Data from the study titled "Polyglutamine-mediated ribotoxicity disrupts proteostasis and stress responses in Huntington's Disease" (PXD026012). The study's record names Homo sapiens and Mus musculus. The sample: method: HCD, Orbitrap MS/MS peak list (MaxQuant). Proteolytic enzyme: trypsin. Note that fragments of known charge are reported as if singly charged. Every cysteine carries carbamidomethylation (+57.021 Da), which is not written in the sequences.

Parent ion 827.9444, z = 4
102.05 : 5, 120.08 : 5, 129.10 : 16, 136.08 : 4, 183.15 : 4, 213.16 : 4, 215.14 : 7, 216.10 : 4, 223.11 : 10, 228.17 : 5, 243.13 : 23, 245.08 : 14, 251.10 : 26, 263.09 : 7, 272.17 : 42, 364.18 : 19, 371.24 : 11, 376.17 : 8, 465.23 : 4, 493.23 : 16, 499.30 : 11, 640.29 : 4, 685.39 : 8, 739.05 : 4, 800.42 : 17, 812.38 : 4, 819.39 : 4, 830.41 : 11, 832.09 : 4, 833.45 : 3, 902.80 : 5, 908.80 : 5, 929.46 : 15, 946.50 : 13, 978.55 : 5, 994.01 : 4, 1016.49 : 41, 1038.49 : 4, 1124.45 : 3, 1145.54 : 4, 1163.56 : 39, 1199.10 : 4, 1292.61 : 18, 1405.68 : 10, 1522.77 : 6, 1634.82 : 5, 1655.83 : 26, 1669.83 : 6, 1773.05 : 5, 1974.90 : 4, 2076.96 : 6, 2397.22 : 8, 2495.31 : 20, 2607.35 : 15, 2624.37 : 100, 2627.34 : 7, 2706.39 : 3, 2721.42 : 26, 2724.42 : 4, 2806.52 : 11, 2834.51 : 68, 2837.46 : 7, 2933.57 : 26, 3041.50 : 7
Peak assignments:
263.09	y2
376.17	y3
228.17	b2
2624.37	b25
2721.42	b26
2834.51	b27
2933.57	b28
245.08	y2-H2O
2706.39	y26-CH4SO
2607.35	b25-NH3
2806.52	a27
102.05	imm. E
Putative IDs:
  VKPTLM[Oxidation]TVRPPVPLPASSHPASTNEPIVLED	60%